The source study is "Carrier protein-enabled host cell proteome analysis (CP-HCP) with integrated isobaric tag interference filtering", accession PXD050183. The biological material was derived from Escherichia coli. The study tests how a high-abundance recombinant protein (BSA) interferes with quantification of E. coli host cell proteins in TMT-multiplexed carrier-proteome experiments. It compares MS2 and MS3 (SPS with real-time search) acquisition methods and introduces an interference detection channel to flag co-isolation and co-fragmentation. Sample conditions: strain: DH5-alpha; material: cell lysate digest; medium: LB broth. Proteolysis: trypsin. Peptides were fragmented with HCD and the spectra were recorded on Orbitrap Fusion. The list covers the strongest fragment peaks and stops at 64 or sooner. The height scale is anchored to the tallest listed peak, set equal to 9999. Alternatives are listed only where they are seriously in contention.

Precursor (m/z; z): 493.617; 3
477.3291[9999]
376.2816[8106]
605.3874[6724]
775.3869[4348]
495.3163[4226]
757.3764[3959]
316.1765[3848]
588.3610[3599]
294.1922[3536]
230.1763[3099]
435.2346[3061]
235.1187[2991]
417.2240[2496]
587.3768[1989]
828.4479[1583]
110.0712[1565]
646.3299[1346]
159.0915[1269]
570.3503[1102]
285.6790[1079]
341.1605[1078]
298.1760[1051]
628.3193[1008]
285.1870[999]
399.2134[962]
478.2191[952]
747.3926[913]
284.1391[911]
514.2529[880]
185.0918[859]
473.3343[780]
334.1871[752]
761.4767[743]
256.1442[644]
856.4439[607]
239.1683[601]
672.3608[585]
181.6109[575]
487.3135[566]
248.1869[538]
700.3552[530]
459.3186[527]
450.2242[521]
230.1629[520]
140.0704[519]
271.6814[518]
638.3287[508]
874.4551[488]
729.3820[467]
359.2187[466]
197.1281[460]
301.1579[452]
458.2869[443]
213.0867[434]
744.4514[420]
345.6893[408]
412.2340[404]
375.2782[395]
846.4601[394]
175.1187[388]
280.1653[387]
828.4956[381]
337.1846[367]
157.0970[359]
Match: HPVTPWGVQTK[TMT6plex]
P(correct): 0.99
Other contenders: n/a
Modified residues: a TMT 6/10/11-plex tag on K11; Monoisotopic mass: 1477.8244 Da; Backbone bonds with an ion: 8 of 10; From protein: Large ribosomal subunit protein uL2 (rplB, P60424); Residues: 243-253; Observed mass: 1477.829 Da; Residues whose order the peaks leave open: H1-P2, P5-W6
Ion assignments:
477.3291[9999] y(2)
376.2816[8106] y(1)
605.3874[6724] y(3)
775.3869[4348] b(7)
495.3163[4226] n/a
757.3764[3959] b(7)-H2O
316.1765[3848] b(3)-H2O
588.3610[3599] y(3)-NH3
294.1922[3536] y(3)-H2O^2+
230.1763[3099] n/a
435.2346[3061] b(4)
235.1187[2991] b(2)
417.2240[2496] b(4)-H2O
587.3768[1989] y(3)-H2O
828.4479[1583] n/a
110.0712[1565] H immonium
646.3299[1346] n/a
159.0915[1269] W immonium
570.3503[1102] n/a
285.6790[1079] n/a
341.1605[1078] internal PWG
298.1760[1051] internal PVT
628.3193[1008] n/a
285.1870[999] n/a
399.2134[962] n/a
478.2191[952] n/a
747.3926[913] a(7)
284.1391[911] internal PW
514.2529[880] n/a
185.0918[859] n/a
473.3343[780] n/a
334.1871[752] b(3)
761.4767[743] y(5)
256.1442[644] internal PW-CO
856.4439[607] b(8)-H2O
239.1683[601] y(2)^2+
672.3608[585] n/a
181.6109[575] n/a
487.3135[566] n/a
248.1869[538] n/a
700.3552[530] b(6)-H2O
459.3186[527] y(2)-H2O
450.2242[521] n/a
230.1629[520] y(2)-H2O^2+
140.0704[519] n/a
271.6814[518] n/a
638.3287[508] internal PVTPWG
874.4551[488] b(8)
729.3820[467] n/a
359.2187[466] n/a
197.1281[460] internal PV
301.1579[452] n/a
458.2869[443] n/a
213.0867[434] n/a
744.4514[420] y(5)-NH3
345.6893[408] n/a
412.2340[404] n/a
375.2782[395] n/a
846.4601[394] a(8)
175.1187[388] n/a
280.1653[387] internal PVT-H2O
828.4956[381] n/a
337.1846[367] n/a
157.0970[359] internal GV